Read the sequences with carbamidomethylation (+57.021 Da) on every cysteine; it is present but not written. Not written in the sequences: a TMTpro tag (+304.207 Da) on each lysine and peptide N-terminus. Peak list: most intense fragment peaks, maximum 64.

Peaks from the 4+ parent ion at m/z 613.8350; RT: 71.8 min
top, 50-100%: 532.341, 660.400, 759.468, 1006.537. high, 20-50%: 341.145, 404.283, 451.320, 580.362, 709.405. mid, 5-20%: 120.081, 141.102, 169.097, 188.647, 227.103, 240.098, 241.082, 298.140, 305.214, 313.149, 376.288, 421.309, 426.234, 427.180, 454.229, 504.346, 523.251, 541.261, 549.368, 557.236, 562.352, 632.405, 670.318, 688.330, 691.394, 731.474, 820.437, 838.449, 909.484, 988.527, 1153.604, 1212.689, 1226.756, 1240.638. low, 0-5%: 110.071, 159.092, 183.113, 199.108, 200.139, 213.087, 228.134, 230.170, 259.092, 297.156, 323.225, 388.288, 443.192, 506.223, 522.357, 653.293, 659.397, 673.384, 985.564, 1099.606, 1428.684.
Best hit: VQQVPENISFPAEEEK
Match probability: 99%
PTMs: only the fixed ones; Elemental formula: C97[13C]14H176N22[15N]4O35; Calculated monoisotopic mass: 2451.3143 Da; Mass error: -1.4 ppm; Share of listed intensity explained: 83%; Bonds covered: 14 of 15; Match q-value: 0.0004; Protein: Isoleucine--tRNA ligase, cytoplasmic (Iars1, F1LS86); Protein positions: 2-17; Observed mass: 2451.311 Da; Residues the ladder does not order: P5-E6
Labelled peaks: {"120.08": "imm(F)", "141.10": "internal PA-28", "169.10": "internal PA", "199.11": "internal PE-28", "200.14": "internal QV-28", "227.10": "internal PE", "228.13": "internal QV", "241.08": "internal EE-18", "259.09": "internal EE", "298.14": "internal PAE", "305.21": "intact tag", "341.15": "internal PEN", "376.29": "a1", "404.28": "b1", "427.18": "internal PAEE", "451.32": "y1", "454.23": "internal QVPE", "504.35": "a2", "532.34": "b2", "541.26": "internal PENIS", "562.35": "y2-18", "580.36": "y2", "632.41": "a3", "660.40": "b3", "688.33": "internal PENISF", "691.39": "y3-18", "709.41": "y3", "731.47": "a4", "759.47": "b4", "820.44": "y4-18", "838.45": "y4", "909.48": "y5", "985.56": "b6", "988.53": "y6-18", "1006.54": "y6", "1099.61": "b7", "1153.60": "y7", "1212.69": "b8", "1240.64": "y8"}

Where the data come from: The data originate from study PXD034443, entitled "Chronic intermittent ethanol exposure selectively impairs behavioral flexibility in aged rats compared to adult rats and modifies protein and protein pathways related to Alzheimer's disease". Origin (species): Rattus norvegicus. Conditions of this sample: material: hippocampus; time: young adult (8 weeks old at start); tmt mix: ethanol gavage and water gavage rats; fraction: 18. The proteins underwent trypsin digestion. Acquired on Q Exactive HF.